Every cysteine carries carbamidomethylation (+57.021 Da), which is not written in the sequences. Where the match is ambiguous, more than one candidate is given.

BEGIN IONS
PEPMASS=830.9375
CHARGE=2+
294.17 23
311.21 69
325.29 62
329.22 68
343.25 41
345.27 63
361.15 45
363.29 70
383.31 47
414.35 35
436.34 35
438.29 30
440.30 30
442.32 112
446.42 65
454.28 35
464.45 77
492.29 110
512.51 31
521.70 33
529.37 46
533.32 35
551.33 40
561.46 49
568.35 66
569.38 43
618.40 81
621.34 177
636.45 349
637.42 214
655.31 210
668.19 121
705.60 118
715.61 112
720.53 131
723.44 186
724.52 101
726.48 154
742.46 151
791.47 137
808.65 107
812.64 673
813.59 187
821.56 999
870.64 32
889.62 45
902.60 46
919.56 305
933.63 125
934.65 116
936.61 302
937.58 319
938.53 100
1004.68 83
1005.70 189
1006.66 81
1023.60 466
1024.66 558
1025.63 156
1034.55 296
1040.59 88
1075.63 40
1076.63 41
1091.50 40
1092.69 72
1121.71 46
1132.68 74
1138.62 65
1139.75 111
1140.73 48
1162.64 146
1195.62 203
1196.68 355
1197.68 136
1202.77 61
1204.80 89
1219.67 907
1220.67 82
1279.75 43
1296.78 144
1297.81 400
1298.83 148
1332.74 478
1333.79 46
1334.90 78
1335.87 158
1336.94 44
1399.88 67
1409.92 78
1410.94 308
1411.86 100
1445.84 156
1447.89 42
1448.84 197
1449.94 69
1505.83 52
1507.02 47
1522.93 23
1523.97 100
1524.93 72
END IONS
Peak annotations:
- y3, 361.15
- y4, 492.29
- y5, 621.34
- y6, 720.53
- y7, 791.47
- y8, 919.56
- y9, 1034.55
- y10, 1162.64
- y11, 1219.67
- y12, 1332.74
- y13, 1445.84
- y13^2, 723.44
- b3, 329.22
- b4, 442.32
- b7, 742.46
- b8, 870.64
- b10, 1040.59
- b13, 1399.88
- y3-H2O, 343.25
- y8-NH3, 902.60
- b3-H2O, 311.21
- b10-NH3, 1023.60
- a4, 414.35
- precursor-H2O^2, 821.56
- y11 iso1, 1220.67
- y12 iso1, 1333.79
Ranking:
1. SKIIGQDQAVEMVSR	confident, 99%
Mods: none
Elemental formula: C69H121N21O24S
Precursor error: -0.6 ppm
Intensity explained: 38%
Bond coverage: 12 of 14
From protein: ATP-dependent Clp protease ATP-binding subunit ClpL (clpL, Q99R88)
Position in protein: 420-434
Species: Staphylococcus aureus
Order not fixed by the main ion series: S1-K2, S14-R15

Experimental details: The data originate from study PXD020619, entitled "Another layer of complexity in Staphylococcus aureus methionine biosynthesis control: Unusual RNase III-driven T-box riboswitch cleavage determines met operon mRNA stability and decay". Biological source: Staphylococcus aureus subsp. aureus str. Newman. The sample: strain: Newman; material: cells; medium: chemically defined medium without methionine; treatment: methionine addition after methionine deprivation; dose: 10 mM methionine. The sample was digested using trypsin. Fragment m/z values are accurate only to about 0.5.